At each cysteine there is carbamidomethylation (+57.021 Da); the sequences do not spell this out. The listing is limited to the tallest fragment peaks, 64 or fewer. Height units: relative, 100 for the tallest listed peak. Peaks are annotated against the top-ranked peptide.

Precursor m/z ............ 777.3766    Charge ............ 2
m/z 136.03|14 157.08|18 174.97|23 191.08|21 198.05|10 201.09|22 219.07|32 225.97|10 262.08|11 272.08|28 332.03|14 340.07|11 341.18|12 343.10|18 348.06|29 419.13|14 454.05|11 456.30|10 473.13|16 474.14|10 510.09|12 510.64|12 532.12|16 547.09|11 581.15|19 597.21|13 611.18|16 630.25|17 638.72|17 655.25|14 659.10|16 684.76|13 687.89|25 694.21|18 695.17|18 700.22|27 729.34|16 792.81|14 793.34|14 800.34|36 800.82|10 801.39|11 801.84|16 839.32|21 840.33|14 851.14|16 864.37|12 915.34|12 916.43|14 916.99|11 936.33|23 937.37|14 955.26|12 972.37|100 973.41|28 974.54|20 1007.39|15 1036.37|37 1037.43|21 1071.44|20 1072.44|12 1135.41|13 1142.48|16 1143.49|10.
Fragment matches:
  157.08 y_1-H2O
  174.97 y_1
  191.08 a_2
  201.09 b_2-H2O
  219.07 b_2
  348.06 b_3
  419.13 b_4
  581.15 y_4
  694.21 y_5
  793.34 y_6
  864.37 y_7
  1036.37 y_9
  1037.43 y_9 13C
  1135.41 y_10
First choice: FAEAVGDAVLQM[Oxidation]MR
Confidence: 0.50
Other contenders: FAEAVGDAVLQMM[Oxidation]R (0.45)
The site of the modification is ambiguous.
Protein: Phosphate acyltransferase (plsX, Q114K1); Residues: 241-254

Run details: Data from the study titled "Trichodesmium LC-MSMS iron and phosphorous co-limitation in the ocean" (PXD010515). Taxon: Trichodesmium erythraeum IMS101. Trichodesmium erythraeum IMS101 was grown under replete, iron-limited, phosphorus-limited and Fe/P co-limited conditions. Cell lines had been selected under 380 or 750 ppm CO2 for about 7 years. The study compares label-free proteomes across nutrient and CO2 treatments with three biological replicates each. Proteolysis was carried out with trypsin. Spectra were acquired on Orbitrap Fusion. Fragment tolerance: 0.5 m/z.